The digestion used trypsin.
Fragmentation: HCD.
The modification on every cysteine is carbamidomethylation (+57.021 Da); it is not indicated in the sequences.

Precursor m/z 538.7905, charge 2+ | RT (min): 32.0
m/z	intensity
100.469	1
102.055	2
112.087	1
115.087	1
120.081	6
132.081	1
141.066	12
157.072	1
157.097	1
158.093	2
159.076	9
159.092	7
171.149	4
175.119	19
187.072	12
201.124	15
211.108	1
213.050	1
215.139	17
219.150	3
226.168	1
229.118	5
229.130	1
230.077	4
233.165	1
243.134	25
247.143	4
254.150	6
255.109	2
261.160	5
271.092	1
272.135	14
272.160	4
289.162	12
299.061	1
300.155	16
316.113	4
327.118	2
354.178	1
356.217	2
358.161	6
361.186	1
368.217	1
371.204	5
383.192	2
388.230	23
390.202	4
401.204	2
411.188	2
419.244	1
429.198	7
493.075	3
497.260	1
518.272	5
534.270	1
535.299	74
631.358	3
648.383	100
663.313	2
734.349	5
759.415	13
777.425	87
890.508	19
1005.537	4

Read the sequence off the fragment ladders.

Precursor m/z 538.7905 at 2+ works out to 1075.566 Da neutral mass.

y ions read from the C-terminal end; the starting point is water plus a proton (19.018):
y1 175.119: +156.101 = R
y2 289.162: +114.043 = N
y3 388.230: +99.068 = V
y4 535.299: +147.069 = F
y5 648.383: +113.084 = L/I
y6 777.425: +129.042 = E
y7 890.508: +113.083 = L/I
y8 1005.537: +115.029 = D
Last y ion to MH+: 71.04 = A

Reading from the N-terminal end, the b series starts at a proton (1.007):
b? 187.072: +186.065 = a mass that would fit W, or A + D, or E + G
b? 300.155: +113.083 = L/I
b? 429.198: +129.043 = E

Sequence matched: ADIELFVNR (theoretical mass 1075.566 Da). Telling L from I takes more than these masses.

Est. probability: 0.99
Fragment matches: y5 648.383 | y6 777.425 | y4 535.299 | internal IE 243.134 | y3 388.230 | y7 890.508 | y1 175.119 | internal IE-CO 215.139 | b3 300.155 | internal DI-CO 201.124 | y2-NH3 272.135 | y6-H2O 759.415 | y2 289.162 | b2 187.072 | a2 159.076 | b4 429.198 | internal DIE 358.161 | immonium F 120.081 | internal DI 229.118 | y3-NH3 371.204 | y4-NH3 518.272 | internal LF 261.160 | internal ELF 390.202 | a3 272.160 | y8 1005.537 | internal FV 247.143 | internal FV-CO 219.150 | y5-NH3 631.358 | y1-NH3 158.093 | a4 401.204 | b4-H2O 411.188 | internal IEL 356.217 | immonium E 102.055 | internal LF-CO 233.165 | immonium R-NH3 112.087 | internal FVN 361.186